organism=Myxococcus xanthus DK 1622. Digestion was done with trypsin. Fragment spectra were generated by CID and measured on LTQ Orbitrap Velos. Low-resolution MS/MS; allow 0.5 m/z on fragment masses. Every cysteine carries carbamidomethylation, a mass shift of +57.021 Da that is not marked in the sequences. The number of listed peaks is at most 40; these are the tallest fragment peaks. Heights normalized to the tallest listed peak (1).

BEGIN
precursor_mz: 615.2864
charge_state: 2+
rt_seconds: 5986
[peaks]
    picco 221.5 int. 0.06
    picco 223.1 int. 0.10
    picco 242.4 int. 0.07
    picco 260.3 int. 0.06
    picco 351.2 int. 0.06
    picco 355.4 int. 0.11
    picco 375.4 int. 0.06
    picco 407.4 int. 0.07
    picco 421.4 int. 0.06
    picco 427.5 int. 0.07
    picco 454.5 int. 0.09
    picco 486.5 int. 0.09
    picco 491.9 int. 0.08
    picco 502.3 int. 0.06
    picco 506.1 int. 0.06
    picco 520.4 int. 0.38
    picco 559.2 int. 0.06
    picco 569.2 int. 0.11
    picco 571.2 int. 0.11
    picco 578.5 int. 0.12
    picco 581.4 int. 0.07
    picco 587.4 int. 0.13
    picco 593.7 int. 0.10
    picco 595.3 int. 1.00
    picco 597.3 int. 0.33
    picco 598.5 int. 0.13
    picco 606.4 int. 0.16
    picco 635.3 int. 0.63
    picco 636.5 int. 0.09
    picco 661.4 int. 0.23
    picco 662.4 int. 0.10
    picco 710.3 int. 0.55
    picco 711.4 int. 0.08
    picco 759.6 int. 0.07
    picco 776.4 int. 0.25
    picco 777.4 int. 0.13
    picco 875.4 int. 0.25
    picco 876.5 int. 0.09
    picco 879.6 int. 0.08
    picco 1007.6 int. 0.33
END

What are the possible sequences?
VCFIDPFQGF
Reliability: firm, 99%
Alternatives: none

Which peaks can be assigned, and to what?
595.3: y5, 635.3: b5, 710.3: y6, 520.4: b4, 1007.6: b8, 606.4: precursor-H2O++, 223.1: y2, 636.5: b5 iso1, 711.4: y6 iso1, 351.2: y3, 502.3: b4-H2O, 260.3: b2

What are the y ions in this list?
y2, y3, y5 and y6.

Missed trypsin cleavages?
Missed sites: 0.